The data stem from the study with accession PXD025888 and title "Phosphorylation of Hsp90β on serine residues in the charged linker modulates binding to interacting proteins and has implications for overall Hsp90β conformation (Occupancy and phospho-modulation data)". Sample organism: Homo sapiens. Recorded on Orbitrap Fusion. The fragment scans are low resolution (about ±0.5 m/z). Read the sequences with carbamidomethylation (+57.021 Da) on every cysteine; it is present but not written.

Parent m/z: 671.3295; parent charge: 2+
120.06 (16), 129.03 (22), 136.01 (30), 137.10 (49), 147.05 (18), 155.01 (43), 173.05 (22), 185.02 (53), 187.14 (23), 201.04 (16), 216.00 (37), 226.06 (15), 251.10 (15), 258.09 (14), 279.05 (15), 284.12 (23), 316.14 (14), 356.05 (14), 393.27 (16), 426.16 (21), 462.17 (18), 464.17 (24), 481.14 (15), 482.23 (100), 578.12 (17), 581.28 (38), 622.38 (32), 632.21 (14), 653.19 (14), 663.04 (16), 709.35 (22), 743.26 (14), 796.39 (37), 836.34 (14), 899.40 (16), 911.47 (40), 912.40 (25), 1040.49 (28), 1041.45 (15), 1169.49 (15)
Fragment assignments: y1 (185.02), y4 (482.23), y5 (581.28), y6 (709.35), y7 (796.39), y8 (911.47), y9 (1040.49), y10 (1169.49), b2 (173.05), y4-H2O (464.17), b2-H2O (155.01), b3-H2O (284.12), b7-H2O (743.26), y8 iso1 (912.40), y9 iso1 (1041.45)
Sequence: ATEEDSQVPSIR[+10.0083]
Probability: 0.99
Modified residues: a heavy SILAC label on R12
Elemental formula: C48[13C]6H90N12[15N]4O23
Mass error: -0.2 ppm
Share of listed intensity explained: 51%
Bond coverage: 8 of 11
Species: Homo sapiens
Neutral mass: 1340.644 Da
Order not fixed by the main ion series: A1-T2, P9-I11